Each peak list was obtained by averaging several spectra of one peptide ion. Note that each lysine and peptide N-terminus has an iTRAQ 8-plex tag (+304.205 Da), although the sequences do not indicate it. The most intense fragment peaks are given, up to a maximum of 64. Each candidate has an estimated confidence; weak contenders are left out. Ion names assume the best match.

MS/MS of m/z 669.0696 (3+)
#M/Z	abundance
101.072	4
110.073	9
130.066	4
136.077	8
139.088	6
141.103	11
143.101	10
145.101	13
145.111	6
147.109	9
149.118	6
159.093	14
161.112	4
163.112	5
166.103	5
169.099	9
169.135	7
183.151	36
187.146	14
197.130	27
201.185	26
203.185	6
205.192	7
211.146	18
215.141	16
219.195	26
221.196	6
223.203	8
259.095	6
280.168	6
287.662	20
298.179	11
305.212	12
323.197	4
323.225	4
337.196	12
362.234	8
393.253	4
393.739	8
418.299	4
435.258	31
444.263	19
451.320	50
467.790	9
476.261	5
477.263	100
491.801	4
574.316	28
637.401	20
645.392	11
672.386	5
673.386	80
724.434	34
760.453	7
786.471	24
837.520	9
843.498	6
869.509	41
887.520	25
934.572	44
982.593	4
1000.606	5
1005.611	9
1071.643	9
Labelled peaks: y1+ at 451.320, y2+ at 637.401, y3+ at 724.434, y4+ at 837.520, y5+ at 934.572, y5++ at 467.790, y6+ at 1005.611, b1+ at 362.234, b2+ at 477.263, b3+ at 574.316, b4+ at 673.386, b5+ at 786.471, b6+ at 887.520, b7+ at 1000.606, b8+ at 1071.643, b6-H2O+ at 869.509, b7-H2O+ at 982.593, a4+ at 645.392, int(AP-CO) at 141.103, int(AP) at 169.099, int(PV-CO) at 169.135, int(PL-CO) at 183.151, int(IT-CO) at 187.146, int(PV) at 197.130, int(PL) at 211.146, int(IT) at 215.141, int(PLS-H2O) at 280.168, int(PLS) at 298.179, immonium W at 159.093, whole tag at 305.212
Ranking:
1) GDPVITIAPLSWK (very high, 99%)
Mods: only the fixed ones; Theoretical neutral mass: 2004.1869 Da; Explained intensity: 69%; Bond coverage: 12 of 12; Protein: Protein YdgA (ydgA, P77804); Protein positions: 352-364; Order taken from the database: none

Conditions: Sample: Escherichia coli. The fragments were produced by HCD.